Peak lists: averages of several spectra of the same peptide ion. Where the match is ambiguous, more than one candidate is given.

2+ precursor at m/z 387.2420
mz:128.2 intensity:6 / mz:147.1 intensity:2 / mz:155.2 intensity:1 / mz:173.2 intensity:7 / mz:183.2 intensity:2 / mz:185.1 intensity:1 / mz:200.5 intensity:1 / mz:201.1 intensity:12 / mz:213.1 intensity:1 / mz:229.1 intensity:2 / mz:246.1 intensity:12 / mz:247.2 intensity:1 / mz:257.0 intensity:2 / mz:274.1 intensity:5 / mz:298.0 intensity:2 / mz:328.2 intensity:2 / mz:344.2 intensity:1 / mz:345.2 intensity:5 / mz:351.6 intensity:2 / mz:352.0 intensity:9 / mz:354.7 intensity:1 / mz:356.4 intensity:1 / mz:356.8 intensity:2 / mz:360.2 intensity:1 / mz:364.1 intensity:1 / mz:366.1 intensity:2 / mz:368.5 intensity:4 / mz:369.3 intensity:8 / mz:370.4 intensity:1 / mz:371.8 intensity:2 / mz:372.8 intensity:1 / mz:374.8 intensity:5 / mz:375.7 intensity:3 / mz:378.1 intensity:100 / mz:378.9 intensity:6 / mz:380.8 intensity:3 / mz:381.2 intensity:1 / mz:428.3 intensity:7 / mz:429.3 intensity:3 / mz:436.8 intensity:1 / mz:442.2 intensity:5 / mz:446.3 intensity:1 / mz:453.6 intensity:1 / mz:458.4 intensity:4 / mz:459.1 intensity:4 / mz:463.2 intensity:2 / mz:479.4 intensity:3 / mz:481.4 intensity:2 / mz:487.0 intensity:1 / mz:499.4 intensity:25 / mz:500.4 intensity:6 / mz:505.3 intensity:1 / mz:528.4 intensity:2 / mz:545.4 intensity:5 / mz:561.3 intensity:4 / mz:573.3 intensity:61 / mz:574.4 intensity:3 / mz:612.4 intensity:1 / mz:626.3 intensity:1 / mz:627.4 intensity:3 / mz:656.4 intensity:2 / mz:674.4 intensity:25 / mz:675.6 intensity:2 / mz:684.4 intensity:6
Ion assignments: 147.1: y1 | 246.1: y2 | 345.2: y3 | 458.4: y4 | 573.3: y5 | 674.4: y6 | 201.1: b2 | 528.4: b5 | 627.4: b6 | 229.1: y2-NH3 | 183.2: b2-H2O | 173.2: a2 | 378.1: precursor-H2O 2+ | 574.4: y5 isotope | 675.6: y6 isotope
Top candidate: VTDLVVK
Chance of being right: 99%
Competing matches: none close
Modified residues: none
Monoisotopic mass: 772.4695 Da
Explained intensity: 61%
Backbone bonds with an ion: 6 of 6
Protein's organism: Schizosaccharomyces pombe

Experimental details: Sample species: Schizosaccharomyces pombe. Fragmented by CID. The fragment scans are low resolution (about ±0.5 m/z).